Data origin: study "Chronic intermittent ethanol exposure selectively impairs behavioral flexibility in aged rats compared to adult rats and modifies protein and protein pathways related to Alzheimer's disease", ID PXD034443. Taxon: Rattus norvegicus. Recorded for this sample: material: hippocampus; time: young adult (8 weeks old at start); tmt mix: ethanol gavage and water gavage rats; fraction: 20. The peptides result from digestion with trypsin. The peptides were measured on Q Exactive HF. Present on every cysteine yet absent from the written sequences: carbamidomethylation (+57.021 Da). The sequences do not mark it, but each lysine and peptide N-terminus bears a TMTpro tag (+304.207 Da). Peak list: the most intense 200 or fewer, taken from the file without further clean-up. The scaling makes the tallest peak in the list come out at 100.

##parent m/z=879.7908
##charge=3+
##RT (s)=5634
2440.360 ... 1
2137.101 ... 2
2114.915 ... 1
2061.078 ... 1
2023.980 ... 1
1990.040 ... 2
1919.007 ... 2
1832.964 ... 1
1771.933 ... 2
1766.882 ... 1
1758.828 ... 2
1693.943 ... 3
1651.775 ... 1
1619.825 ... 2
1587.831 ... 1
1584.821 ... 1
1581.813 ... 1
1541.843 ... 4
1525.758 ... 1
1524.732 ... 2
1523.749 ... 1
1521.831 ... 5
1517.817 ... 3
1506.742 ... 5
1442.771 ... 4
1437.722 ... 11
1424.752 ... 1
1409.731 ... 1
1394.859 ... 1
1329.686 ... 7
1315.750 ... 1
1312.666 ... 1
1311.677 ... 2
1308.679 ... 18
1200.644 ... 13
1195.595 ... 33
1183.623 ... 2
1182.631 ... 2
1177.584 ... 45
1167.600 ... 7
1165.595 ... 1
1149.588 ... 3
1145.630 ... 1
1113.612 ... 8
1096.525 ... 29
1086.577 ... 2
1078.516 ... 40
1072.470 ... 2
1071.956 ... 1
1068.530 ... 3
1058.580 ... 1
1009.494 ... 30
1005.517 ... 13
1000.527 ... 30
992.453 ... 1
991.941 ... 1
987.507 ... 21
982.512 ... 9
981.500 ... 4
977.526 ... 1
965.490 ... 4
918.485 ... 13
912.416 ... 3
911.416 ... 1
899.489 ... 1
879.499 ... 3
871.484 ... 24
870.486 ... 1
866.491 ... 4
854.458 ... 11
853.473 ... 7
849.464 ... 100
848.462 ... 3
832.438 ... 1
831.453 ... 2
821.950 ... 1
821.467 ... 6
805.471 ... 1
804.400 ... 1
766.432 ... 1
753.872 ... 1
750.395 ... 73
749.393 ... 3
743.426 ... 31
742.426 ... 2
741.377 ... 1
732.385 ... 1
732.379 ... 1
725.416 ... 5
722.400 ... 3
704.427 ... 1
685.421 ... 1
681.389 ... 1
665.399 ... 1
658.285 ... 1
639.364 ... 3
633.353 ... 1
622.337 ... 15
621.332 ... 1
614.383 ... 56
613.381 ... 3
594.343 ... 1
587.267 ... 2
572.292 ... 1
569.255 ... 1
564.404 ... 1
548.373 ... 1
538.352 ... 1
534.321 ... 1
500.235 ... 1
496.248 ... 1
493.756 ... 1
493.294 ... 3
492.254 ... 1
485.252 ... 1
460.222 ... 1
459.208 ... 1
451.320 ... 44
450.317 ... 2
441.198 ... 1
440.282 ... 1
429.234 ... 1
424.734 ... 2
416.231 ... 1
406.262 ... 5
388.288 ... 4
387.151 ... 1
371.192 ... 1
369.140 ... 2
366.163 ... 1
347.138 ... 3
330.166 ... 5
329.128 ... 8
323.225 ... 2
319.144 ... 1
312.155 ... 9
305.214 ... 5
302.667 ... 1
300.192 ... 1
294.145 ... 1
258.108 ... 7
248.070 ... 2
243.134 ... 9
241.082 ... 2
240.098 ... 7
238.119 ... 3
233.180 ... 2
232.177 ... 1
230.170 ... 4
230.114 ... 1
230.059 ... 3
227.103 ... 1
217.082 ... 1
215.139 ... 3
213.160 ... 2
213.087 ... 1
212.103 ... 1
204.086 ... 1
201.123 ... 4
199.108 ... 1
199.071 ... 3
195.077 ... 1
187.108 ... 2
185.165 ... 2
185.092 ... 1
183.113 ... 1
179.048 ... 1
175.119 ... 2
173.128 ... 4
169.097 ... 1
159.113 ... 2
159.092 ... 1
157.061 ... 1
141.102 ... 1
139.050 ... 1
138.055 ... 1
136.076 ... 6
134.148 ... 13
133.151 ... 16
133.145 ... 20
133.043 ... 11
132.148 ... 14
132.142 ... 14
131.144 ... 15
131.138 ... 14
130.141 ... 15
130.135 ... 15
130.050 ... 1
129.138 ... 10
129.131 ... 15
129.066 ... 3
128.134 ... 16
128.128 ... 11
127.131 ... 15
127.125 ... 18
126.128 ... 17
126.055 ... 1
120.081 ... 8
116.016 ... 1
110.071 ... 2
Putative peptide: TSEQVCSVLESLEQEYK, probability 0.99
Calculated monoisotopic mass: 2636.3500 Da
Precursor error: +0.2 ppm
Explained intensity: 83%
Residues the ladder does not order: none
What each peak is: 126.128 is reporter ion, 127.125 is reporter ion, 127.131 is reporter ion, 128.128 is reporter ion, 128.134 is reporter ion, 129.131 is reporter ion, 129.138 is reporter ion, 130.135 is reporter ion, 130.141 is reporter ion, 131.138 is reporter ion, 131.144 is reporter ion, 132.142 is reporter ion, 132.148 is reporter ion, 133.043 is imm C(cam), 133.145 is reporter ion, 133.151 is reporter ion, 134.148 is reporter ion, 136.076 is imm Y, 159.113 is int SV-CO, 169.097 is int SV-H2O, 173.128 is int SL-CO, 183.113 is int SL-H2O, 185.165 is int VL-CO, 187.108 is int SV, 199.071 is int SE-H2O, 201.123 is int SL, 213.160 is int VL, 215.139 is int LE-CO, 217.082 is int SE, 230.059 is int CS-H2O, 230.114 is int EQ-CO, 240.098 is int EQ-H2O, 243.134 is int LE, 248.070 is int CS, 258.108 is int EQ, 300.192 is int SVL, 305.214 is whole tag, 312.155 is int LES-H2O, 329.128 is int VCS-H2O, 330.166 is int LES, 347.138 is int VCS, 369.140 is int EQE-H2O, 371.192 is int LEQ, 387.151 is int EQE, 406.262 is b1, 429.234 is int SVLE, 451.320 is y1, 459.208 is int ESLE, 460.222 is int CSVL, 492.254 is y5-NH3²⁺, 493.294 is b2, 500.235 is int LEQE, 594.343 is a3, 614.383 is y2, 622.337 is b3, 722.400 is a4, 725.416 is y3-H2O, 732.385 is b4-H2O, 743.426 is y3, 750.395 is b4, 821.467 is a5, 831.453 is b5-H2O, 832.438 is b5-NH3, 849.464 is b5, 853.473 is y4-H2O, 854.458 is y4-NH3, 871.484 is y4, 981.500 is a6, 982.512 is y5-H2O, 1000.527 is y5, 1009.494 is b6, 1068.530 is a7, 1078.516 is b7-H2O, 1096.525 is b7, 1113.612 is y6, 1167.600 is a8, 1177.584 is b8-H2O, 1182.631 is y7-H2O, 1183.623 is y7-NH3, 1195.595 is b8, 1200.644 is y7, 1308.679 is b9, 1311.677 is y8-H2O, 1329.686 is y8, 1409.731 is a10, 1424.752 is y9-H2O, 1437.722 is b10, 1442.771 is y9, 1506.742 is b11-H2O, 1541.843 is y10, 1619.825 is b12-H2O, 1766.882 is b13, 2023.980 is b15